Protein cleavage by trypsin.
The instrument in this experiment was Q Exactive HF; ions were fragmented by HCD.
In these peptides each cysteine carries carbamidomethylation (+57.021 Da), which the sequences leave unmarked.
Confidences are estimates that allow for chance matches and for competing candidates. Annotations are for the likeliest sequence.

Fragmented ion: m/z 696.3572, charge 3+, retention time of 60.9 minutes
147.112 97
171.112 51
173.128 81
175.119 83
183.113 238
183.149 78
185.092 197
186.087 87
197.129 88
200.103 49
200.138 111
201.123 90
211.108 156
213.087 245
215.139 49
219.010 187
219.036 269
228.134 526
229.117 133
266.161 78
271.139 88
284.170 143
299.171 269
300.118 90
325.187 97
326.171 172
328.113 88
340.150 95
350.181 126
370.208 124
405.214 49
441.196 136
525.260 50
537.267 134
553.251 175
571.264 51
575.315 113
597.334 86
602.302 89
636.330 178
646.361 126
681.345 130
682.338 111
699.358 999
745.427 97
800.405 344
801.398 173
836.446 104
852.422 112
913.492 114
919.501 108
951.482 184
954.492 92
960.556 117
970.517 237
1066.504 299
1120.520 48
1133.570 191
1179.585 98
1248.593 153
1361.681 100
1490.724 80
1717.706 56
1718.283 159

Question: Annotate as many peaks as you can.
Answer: 699.36 y6, 228.13 b2, 800.41 y7, 299.17 b3, 970.52 y9, 1133.57 y10, 553.25 internal PGNFH, 211.11 b2-NH3, 1248.59 y11, 284.17 y2, 229.12 internal VE, 681.35 y12²⁺, 350.18 y6²⁺, 370.21 b4, 913.49 y8, 200.14 a2, 1361.68 y12, 147.11 y1, 954.49 b9, 201.12 internal VE-CO, 602.30 y5, 271.14 internal AAQ, 197.13 internal LT-H2O, 186.09 internal NA, 597.33 b6, 1490.72 y13, 266.16 y2-H2O, 171.11 internal GL, 200.10 internal AQ, 215.14 internal LT

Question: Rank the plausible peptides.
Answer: LNAAQVELDYGLTPGNFHK
Match confidence: 0.99
Runners-up: none found

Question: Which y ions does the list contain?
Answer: y1, y2, y5, y6, y7, y8, y9, y10, y11, y12 and y13.